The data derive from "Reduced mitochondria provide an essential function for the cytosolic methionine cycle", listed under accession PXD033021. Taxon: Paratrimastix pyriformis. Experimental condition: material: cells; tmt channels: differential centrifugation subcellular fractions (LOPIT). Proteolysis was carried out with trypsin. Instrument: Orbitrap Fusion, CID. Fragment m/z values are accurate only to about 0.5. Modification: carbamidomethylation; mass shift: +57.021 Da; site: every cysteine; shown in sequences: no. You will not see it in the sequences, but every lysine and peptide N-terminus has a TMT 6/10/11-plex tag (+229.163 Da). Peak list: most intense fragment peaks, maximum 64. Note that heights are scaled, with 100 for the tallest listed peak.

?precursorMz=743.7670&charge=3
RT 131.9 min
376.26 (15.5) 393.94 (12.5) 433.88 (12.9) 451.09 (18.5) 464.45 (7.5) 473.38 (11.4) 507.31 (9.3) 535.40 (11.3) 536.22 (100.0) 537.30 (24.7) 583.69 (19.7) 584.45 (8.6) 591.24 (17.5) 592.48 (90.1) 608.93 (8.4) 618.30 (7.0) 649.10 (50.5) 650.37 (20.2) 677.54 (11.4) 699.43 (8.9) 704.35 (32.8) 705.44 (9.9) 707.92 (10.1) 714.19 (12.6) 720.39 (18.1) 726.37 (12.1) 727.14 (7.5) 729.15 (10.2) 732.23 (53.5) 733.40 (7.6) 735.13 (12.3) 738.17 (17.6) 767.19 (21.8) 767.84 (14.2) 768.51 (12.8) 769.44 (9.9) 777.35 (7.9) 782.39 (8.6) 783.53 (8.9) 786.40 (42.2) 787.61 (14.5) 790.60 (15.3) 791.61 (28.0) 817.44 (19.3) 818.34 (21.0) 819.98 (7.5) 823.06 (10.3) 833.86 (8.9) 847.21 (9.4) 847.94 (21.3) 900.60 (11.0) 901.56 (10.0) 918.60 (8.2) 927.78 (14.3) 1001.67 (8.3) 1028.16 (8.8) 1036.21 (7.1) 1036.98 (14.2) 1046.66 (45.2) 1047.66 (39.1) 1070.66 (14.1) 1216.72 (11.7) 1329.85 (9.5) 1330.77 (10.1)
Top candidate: TFIIINDIGLNHLCK
P(correct): 99%
Next best: none close
Modifications: only the fixed ones
Chemical formula: C96[13C]8H171N23[15N]2O26S
Mass error: +1.6 ppm
Explained intensity: 42%
Protein: Xenotropic and polytropic retrovirus receptor 1 (PAPYR_7156, A0ABQ8UDK2)
Taxon: Paratrimastix pyriformis
Neutral mass: 2228.279 Da
Assigned peaks:
376.26 (15.5) [y1] 393.94 (12.5) [none] 433.88 (12.9) [none] 451.09 (18.5) [none] 464.45 (7.5) [none] 473.38 (11.4) [none] 507.31 (9.3) [y6^2] 535.40 (11.3) [none] 536.22 (100.0) [y2] 537.30 (24.7) [y2 M+1] 583.69 (19.7) [none] 584.45 (8.6) [none] 591.24 (17.5) [b3] 592.48 (90.1) [y8^2] 608.93 (8.4) [b9^2] 618.30 (7.0) [none] 649.10 (50.5) [none] 650.37 (20.2) [none] 677.54 (11.4) [none] 699.43 (8.9) [none] 704.35 (32.8) [b4] 705.44 (9.9) [b4 M+1] 707.92 (10.1) [none] 714.19 (12.6) [none] 720.39 (18.1) [none] 726.37 (12.1) [none] 727.14 (7.5) [none] 729.15 (10.2) [none] 732.23 (53.5) [none] 733.40 (7.6) [none] 735.13 (12.3) [none] 738.17 (17.6) [none] 767.19 (21.8) [none] 767.84 (14.2) [none] 768.51 (12.8) [none] 769.44 (9.9) [none] 777.35 (7.9) [none] 782.39 (8.6) [none] 783.53 (8.9) [none] 786.40 (42.2) [y4] 787.61 (14.5) [none] 790.60 (15.3) [none] 791.61 (28.0) [none] 817.44 (19.3) [b5] 818.34 (21.0) [none] 819.98 (7.5) [y12^2] 823.06 (10.3) [none] 833.86 (8.9) [none] 847.21 (9.4) [none] 847.94 (21.3) [b13^2] 900.60 (11.0) [none] 901.56 (10.0) [none] 918.60 (8.2) [b14-18^2] 927.78 (14.3) [none] 1001.67 (8.3) [none] 1028.16 (8.8) [none] 1036.21 (7.1) [none] 1036.98 (14.2) [none] 1046.66 (45.2) [b7] 1047.66 (39.1) [none] 1070.66 (14.1) [y7] 1216.72 (11.7) [b9] 1329.85 (9.5) [b10] 1330.77 (10.1) [none]